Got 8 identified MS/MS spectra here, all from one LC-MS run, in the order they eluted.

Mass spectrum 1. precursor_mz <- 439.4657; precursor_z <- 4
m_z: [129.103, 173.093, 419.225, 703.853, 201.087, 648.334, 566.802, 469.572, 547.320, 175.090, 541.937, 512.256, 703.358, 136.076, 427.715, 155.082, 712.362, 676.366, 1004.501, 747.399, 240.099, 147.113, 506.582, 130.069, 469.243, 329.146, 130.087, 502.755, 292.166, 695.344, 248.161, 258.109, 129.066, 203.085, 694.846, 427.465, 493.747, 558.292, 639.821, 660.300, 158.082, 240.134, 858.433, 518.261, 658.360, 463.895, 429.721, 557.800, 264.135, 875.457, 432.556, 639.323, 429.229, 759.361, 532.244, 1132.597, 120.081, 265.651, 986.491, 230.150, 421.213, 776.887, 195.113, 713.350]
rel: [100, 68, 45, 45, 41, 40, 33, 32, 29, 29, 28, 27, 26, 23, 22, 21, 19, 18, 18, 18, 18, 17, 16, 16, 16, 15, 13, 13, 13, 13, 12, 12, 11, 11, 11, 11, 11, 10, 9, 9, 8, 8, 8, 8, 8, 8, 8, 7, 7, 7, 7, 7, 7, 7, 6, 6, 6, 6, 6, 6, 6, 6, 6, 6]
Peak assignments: y1 +K at 147.113, y2 +T at 248.161, y4 +GN at 419.225, y5 +K at 547.320, y6 +E at 676.366, y7 +A at 747.399, y8 +Q at 875.457, y9 +E at 1004.501, y9^2 at 502.755, y10 +K at 1132.597, y10^2 at 566.802, y11^2 +Y at 648.334, y11^3 at 432.556, y12^2 +Q at 712.362, y13^2 +E at 776.887, y13^3 at 518.261, y14^3 +A at 541.937, b2 +MA at 203.085, y1-H2O at 129.103, y1-NH3 at 130.087, y2-H2O at 230.150, y3-NH3^2 at 173.093, y5-NH3^2 at 265.651, y8-NH3 at 858.433, y8-H2O^2 at 429.229, y8-NH3^2 at 429.721, y9-H2O at 986.491, y9-H2O^2 at 493.747, y10-H2O^2 at 557.800, y10-NH3^2 at 558.292, y11-H2O^2 at 639.323, y11-NH3^2 at 639.821, y12-H2O^2 at 703.358, y12-NH3^2 at 703.853, b11-NH3^2 at 660.300, a2 at 175.090, internal-AE at 201.087, internal-EQ-H2O at 240.099, internal-EQ at 258.109, internal-YK at 292.166, internal-AEQ at 329.146, imm. Y at 136.076
Peptide: MAEQYKEQAEKGNTK (confidence 99%)
Chemical formula: C73H119N21O27S | Precursor mass error: +1.8 ppm | Bond coverage: 13 of 14 | Observed mass: 1753.834 Da | Stretches of unproven order: G12-N13

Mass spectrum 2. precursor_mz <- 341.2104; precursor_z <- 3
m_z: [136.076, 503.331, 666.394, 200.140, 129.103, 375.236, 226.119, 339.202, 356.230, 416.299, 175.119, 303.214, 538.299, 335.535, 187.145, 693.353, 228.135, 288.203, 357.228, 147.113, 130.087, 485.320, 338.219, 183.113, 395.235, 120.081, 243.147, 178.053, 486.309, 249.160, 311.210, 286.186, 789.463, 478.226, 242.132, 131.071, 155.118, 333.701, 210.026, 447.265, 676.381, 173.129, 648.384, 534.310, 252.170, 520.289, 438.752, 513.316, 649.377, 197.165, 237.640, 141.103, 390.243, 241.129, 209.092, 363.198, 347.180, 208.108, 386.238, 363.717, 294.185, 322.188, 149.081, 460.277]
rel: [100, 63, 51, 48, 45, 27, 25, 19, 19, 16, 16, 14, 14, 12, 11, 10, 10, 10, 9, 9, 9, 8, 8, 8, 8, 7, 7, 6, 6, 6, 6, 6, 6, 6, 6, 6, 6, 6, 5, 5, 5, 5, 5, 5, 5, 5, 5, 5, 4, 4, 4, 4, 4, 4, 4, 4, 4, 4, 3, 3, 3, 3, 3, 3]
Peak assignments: y1 +K at 147.113, y2 +R at 303.214, y3 +I at 416.299, y4 +S at 503.331, y4^2 at 252.170, y5 +Y at 666.394, y5^2 at 333.701, y6^2 +I at 390.243, y7^2 +N at 447.265, b2 +KN at 243.147, b3 +I at 356.230, y1-H2O at 129.103, y1-NH3 at 130.087, y2-NH3 at 286.186, y3-NH3^2 at 200.140, y4-H2O at 485.320, y4-NH3 at 486.309, y5-H2O at 648.384, y7-NH3^2 at 438.752, b2-NH3 at 226.119, b3-H2O at 338.219, b3-NH3 at 339.202, prec-NH3^3 at 335.535, internal-NI at 228.135, internal-SIR at 357.228, internal-YSIR at 520.289, imm. Y at 136.076
Peptide: KNIYSIRK (confidence 99%)
Chemical formula: C46H80N14O12 | Precursor mass error: +1.3 ppm | Bond coverage: 7 of 7 | Observed mass: 1020.609 Da | Stretches of unproven order: none

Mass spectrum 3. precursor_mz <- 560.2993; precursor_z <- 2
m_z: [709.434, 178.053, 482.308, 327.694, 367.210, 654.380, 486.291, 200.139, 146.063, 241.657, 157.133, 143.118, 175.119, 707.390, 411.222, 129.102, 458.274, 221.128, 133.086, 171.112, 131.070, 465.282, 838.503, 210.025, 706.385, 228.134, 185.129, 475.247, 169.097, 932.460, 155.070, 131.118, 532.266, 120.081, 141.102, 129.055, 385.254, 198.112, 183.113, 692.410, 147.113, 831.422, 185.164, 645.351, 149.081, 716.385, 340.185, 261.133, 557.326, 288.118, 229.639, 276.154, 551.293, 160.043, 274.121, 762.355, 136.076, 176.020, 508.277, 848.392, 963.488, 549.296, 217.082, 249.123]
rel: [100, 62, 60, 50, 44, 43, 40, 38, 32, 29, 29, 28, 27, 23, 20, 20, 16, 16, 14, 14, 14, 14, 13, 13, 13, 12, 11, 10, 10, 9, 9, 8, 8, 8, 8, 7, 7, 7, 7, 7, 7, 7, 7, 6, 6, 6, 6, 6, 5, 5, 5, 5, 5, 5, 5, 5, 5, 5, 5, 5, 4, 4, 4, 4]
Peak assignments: y1 +R at 175.119, y4 +MSR at 549.296, y6^2 +AI at 367.210, y8^2 +TD at 475.247, b2 +AV at 171.112, y4-NH3 at 532.266, y5-NH3 at 645.351, y6-NH3 at 716.385, y8-NH3 at 932.460, a2 at 143.118, prec-H2O^2 at 551.293
Peptide: AVTDAIMSRR (confidence 90%)
Chemical formula: C45H82N16O15S | Precursor mass error: -2.3 ppm | Bond coverage: 4 of 9 | Observed mass: 1118.584 Da | Stretches of unproven order: A1-V2, T3-D4, A5-I6, M7-R9

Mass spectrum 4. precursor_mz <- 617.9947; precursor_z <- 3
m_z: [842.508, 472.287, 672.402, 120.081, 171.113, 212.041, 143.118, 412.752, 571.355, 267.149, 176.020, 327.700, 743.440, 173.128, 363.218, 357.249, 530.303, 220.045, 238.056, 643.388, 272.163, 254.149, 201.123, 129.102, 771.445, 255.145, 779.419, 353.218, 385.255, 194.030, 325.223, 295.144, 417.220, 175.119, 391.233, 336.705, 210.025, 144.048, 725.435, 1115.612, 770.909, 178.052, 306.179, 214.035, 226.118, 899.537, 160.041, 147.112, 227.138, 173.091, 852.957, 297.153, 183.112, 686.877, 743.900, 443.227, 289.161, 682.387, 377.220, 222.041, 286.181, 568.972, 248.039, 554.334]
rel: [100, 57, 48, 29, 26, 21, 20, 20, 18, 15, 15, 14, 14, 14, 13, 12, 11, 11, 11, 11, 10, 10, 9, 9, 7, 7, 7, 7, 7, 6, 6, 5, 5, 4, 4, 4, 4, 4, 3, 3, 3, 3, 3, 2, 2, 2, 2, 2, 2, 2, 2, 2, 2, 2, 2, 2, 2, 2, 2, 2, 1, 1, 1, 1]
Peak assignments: y1 +R at 175.119, y2 +N at 289.161, y3 +Q at 417.220, y4 +L at 530.303, y5 +I at 643.388, y6 +Q at 771.445, y7 +K at 899.537, y9 +TD at 1115.612, y11^2 +KE at 686.877, y12^2 +N at 743.900, y13^2 +A at 779.419, y14^2 +F at 852.957, y14^3 at 568.972, b2 +FF at 295.144, y13-NH3^2 at 770.909, a2 at 267.149, imm. F at 120.081
Peptide: FFANKETDKQILQNR (confidence 99%)
Chemical formula: C82H130N24O25 | Precursor mass error: -0.9 ppm | Bond coverage: 12 of 14 | Observed mass: 1850.962 Da | Stretches of unproven order: K5-E6, T7-D8

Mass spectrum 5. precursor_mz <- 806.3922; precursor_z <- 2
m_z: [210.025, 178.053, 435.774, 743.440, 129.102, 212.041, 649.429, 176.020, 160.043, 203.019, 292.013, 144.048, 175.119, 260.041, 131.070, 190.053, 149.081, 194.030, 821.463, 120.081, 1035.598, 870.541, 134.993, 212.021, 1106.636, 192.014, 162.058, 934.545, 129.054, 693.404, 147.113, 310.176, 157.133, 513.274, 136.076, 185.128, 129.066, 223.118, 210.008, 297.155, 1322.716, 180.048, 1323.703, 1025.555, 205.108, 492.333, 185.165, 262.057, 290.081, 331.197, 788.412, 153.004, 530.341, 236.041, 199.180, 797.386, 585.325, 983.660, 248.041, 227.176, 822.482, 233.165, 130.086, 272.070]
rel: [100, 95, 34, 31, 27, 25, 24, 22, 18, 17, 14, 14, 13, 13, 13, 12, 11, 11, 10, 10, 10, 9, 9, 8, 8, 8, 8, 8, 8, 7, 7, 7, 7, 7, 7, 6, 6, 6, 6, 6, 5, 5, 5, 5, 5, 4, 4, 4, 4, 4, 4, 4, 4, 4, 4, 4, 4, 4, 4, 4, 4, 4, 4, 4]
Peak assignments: y1 +R at 175.119, y4 +LNK at 530.341, y5 +Y at 693.404, y6 +Q at 821.463, y7 +L at 934.545, y8 +T at 1035.598, y9 +A at 1106.636, y11 +SE at 1322.716, b2 +EC(cam) at 290.081, b2-H2O at 272.070, prec-H2O^2 at 797.386, imm. Y at 136.076
Peptide: EC(cam)SEATLQYLNKR (confidence 90%)
Chemical formula: C67H110N20O24S | Precursor mass error: -1.5 ppm | Bond coverage: 8 of 12 | Observed mass: 1610.770 Da | Stretches of unproven order: E1-C2, S3-E4, L10-K12

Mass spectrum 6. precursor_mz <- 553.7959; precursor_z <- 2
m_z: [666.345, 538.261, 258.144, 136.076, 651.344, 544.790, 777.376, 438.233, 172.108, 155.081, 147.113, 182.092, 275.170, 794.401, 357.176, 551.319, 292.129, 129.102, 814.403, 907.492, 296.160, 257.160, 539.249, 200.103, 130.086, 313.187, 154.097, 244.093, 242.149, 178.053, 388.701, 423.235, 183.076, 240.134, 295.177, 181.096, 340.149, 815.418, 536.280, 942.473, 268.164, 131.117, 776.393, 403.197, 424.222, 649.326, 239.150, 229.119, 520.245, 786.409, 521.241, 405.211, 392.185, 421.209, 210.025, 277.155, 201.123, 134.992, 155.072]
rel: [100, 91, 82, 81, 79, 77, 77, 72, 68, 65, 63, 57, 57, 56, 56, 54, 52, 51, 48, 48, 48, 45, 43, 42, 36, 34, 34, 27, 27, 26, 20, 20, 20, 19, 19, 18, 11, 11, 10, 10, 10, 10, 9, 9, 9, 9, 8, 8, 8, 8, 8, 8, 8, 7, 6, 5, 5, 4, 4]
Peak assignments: y1 +K at 147.113, y2 +Q at 275.170, y3 +Y at 438.233, y4 +L at 551.319, y5 +D at 666.345, y6 +Q at 794.401, y7 +L at 907.492, b2 +QA at 200.103, b3 +L at 313.187, y1-H2O at 129.102, y1-NH3 at 130.086, y2-H2O at 257.160, y2-NH3 at 258.144, y3-NH3 at 421.209, y5-NH3 at 649.326, y6-H2O at 776.393, y6-NH3 at 777.376, y6-H2O^2 at 388.701, b2-H2O at 182.092, b2-NH3 at 183.076, b3-H2O at 295.177, b3-NH3 at 296.160, b4-H2O at 423.235, b4-NH3 at 424.222, b5-H2O at 538.261, b5-NH3 at 539.249, b6-H2O at 651.344, b7-H2O at 814.403, b8-H2O at 942.473, a2 at 172.108, prec-H2O^2 at 544.790, internal-DL-CO at 201.123, internal-DL at 229.119, internal-LQ at 242.149, internal-QD at 244.093, internal-LY at 277.155, internal-YQ at 292.129, internal-LQD at 357.176, internal-LYQ at 405.211, imm. Y at 136.076
Peptide: QALQDLYQK (confidence 99%)
Chemical formula: C49H79N13O16 | Precursor mass error: +0.4 ppm | Bond coverage: 7 of 8 | Observed mass: 1105.577 Da | Stretches of unproven order: Q1-A2

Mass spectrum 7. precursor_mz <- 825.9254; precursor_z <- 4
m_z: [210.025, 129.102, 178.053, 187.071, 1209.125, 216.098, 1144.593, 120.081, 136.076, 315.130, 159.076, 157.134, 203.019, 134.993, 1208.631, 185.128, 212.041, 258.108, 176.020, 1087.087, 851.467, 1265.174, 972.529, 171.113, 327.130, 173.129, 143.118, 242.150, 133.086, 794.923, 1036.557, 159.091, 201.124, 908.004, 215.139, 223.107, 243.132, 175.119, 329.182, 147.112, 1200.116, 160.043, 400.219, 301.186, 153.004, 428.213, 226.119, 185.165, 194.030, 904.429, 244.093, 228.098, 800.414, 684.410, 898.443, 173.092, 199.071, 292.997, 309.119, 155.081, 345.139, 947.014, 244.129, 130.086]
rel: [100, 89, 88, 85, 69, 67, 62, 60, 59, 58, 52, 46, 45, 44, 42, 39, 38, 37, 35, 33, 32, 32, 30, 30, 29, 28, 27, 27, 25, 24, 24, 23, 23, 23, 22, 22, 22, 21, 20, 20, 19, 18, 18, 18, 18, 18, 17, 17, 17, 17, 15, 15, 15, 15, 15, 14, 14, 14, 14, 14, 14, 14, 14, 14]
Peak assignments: y1 +R at 175.119, y13^2 at 794.923, y14^2 +L at 851.467, y15^2 +L at 908.004, y16^2 +E at 972.529, y17^2 +Q at 1036.557, y18^2 +T at 1087.087, y19^2 +D at 1144.593, y20^2 +Q at 1208.631, y21^2 +L at 1265.174, b2 +DA at 187.071, b3 +A at 258.108, b4 +G at 315.130, b5 +L at 428.213, y20-NH3^2 at 1200.116, a2 at 159.076, a5 at 400.219, internal-AGL at 242.150, internal-ESQ-H2O at 327.130, internal-SQL at 329.182, internal-ESQ at 345.139, y20^2+i at 1209.125
Peptide: DAAGLESQLQDTQELLQEETRQKLNLSSR (confidence 99%)
Chemical formula: C136H230N42O53 | Precursor mass error: +4.0 ppm | Bond coverage: 14 of 28 | Observed mass: 3299.672 Da | Stretches of unproven order: D1-A2, E6-Q8, Q17-S28

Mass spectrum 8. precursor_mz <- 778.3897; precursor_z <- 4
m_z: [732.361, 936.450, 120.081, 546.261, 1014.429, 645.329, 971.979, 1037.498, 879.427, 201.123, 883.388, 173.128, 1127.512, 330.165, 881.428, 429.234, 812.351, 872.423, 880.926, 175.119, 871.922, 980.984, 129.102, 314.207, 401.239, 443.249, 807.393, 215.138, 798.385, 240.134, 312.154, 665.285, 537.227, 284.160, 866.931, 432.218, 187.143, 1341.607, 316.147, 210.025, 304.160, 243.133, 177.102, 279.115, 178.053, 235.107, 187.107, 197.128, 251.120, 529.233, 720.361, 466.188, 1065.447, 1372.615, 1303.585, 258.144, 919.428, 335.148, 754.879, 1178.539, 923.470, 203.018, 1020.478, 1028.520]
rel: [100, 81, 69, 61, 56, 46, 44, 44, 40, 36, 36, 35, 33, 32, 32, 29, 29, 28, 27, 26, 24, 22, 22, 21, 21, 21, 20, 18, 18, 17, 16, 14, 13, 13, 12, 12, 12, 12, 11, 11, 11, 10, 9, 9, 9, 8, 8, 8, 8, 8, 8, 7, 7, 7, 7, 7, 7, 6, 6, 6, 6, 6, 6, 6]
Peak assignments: y1 +R at 175.119, y2 +E at 304.160, y3 +Q at 432.218, y4 +N at 546.261, y5 +V at 645.329, y6 +S at 732.361, y7 +F at 879.427, y8 +G at 936.450, y9 +T at 1037.498, b2 +SL at 201.123, b3 +L at 314.207, b4 +E at 443.249, b13^2 at 720.361, b15^2 +SS at 807.393, b16^2 +F at 880.926, b18^2 +LS at 980.984, y4-NH3 at 529.233, y8-NH3 at 919.428, y9-NH3 at 1020.478, b15-H2O^2 at 798.385, b16-H2O^2 at 871.922, b18-H2O^2 at 971.979, b19-H2O^2 at 1028.520, a2 at 173.128, internal-SV at 187.107, internal-LT-CO at 187.143, internal-LT-H2O at 197.128, internal-LT at 215.138, internal-SF at 235.107, internal-EK-H2O at 240.134, internal-LE at 243.133, internal-EK at 258.144, internal-SEL-H2O at 312.154, internal-SEL at 330.165, imm. F at 120.081, b16-H2O^2+i at 872.423, b16^2+i at 881.428
Peptide: SLLEKPSELMSHSSSFLSLTGFSVNQER (confidence 99%)
Chemical formula: C135H216N36O46S | Precursor mass error: -3.0 ppm | Bond coverage: 16 of 27 | Observed mass: 3109.530 Da | Stretches of unproven order: S1-L2, K5-S13, L17-S18

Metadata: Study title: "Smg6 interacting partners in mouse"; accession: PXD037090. The biological material was derived from Mus musculus. The protein sample was treated with trypsin for digestion. For these measurements the instrument was LTQ Orbitrap Elite and fragmentation was done by HCD.